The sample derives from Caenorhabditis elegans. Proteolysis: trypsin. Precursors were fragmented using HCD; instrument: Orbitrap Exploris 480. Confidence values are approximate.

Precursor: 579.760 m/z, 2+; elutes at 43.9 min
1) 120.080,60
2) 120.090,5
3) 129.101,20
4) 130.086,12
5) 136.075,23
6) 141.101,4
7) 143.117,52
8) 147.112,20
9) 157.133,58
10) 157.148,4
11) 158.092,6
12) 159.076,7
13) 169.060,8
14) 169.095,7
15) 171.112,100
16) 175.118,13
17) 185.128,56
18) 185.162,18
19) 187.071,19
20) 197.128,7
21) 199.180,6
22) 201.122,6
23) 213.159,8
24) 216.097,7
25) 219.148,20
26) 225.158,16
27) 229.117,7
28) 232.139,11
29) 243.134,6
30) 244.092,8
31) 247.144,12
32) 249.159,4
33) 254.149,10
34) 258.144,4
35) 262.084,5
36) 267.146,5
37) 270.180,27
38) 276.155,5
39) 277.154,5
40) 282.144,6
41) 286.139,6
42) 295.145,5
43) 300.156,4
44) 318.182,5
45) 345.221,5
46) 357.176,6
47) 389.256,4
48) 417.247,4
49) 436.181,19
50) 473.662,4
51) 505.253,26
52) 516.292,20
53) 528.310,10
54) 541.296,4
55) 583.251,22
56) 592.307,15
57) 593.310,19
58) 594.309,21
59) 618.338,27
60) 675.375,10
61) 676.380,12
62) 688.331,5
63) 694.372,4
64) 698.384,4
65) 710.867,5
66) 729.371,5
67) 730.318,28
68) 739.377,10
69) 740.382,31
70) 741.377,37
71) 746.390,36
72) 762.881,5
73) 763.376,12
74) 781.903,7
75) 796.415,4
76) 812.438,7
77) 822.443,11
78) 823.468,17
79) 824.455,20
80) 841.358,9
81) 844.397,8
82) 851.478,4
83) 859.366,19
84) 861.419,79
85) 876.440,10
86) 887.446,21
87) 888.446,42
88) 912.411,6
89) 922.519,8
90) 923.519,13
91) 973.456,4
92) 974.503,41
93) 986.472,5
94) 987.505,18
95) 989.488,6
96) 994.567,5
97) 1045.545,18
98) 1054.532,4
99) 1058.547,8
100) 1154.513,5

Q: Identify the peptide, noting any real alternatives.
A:
1. EGLEFFC(+57.02)EK (confident)

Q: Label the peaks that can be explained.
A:
m/z 120.080: F immonium
m/z 129.101: y1-H2O
m/z 130.086: y1-NH3
m/z 147.112: y1
m/z 159.076: a2
m/z 169.060: b2-H2O
m/z 187.071: b2
m/z 258.144: y2-H2O
m/z 276.155: y2
m/z 282.144: b3-H2O
m/z 300.156: b3
m/z 436.181: y3
m/z 583.251: y4
m/z 730.318: y5
m/z 841.358: y6-H2O
m/z 859.366: y6

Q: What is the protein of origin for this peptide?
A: Zinc finger protein lsy-2 (lsy-2, Q9N5S3), residues 292 to 300.

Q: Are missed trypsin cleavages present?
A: None present.

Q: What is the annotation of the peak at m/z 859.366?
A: The peak at m/z 859.366 is y6: the last 6 residues (EFFCEK), charge 1+.

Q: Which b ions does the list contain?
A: b2 and b3.